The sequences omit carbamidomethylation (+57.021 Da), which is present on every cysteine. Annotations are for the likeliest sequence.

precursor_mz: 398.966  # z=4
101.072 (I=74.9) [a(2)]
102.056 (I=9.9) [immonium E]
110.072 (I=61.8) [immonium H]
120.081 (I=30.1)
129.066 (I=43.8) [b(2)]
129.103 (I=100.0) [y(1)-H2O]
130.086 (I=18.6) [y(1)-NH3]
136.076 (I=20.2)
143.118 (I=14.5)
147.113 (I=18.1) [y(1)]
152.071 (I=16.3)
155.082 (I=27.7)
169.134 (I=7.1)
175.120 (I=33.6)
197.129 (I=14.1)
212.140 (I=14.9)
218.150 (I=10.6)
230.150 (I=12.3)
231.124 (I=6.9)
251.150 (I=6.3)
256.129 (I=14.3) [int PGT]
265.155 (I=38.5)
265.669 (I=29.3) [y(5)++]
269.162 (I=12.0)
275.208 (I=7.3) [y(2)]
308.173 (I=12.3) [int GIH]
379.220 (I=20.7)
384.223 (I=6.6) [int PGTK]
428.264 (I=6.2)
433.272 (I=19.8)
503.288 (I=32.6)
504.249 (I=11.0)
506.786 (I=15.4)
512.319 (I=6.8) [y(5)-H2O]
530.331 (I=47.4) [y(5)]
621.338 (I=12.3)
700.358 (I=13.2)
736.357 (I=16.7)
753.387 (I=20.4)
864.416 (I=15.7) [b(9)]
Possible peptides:
1) GAAGIHIEDQAPGTKK, 0.90
Mods: none
Chemical formula: C68H113N21O23
Calculated mass: 1591.8318 Da
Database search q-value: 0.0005
Source protein: Isocitrate lyase (acu-3, P28299)
Position in protein: 199-214
Taxon: Neurospora crassa

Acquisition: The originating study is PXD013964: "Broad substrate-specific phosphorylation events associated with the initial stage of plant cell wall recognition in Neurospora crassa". Species of origin: Neurospora crassa. Sample details: strain: FGSC 2489; genotype: wild type; medium: Vogel's salts, pre-grown on 2% sucrose; treatment: D-galacturonic acid + L-rhamnose; dose: 1 mM each; time: 2 minute. The protease used was trypsin. Mass spectrometer: Q Exactive.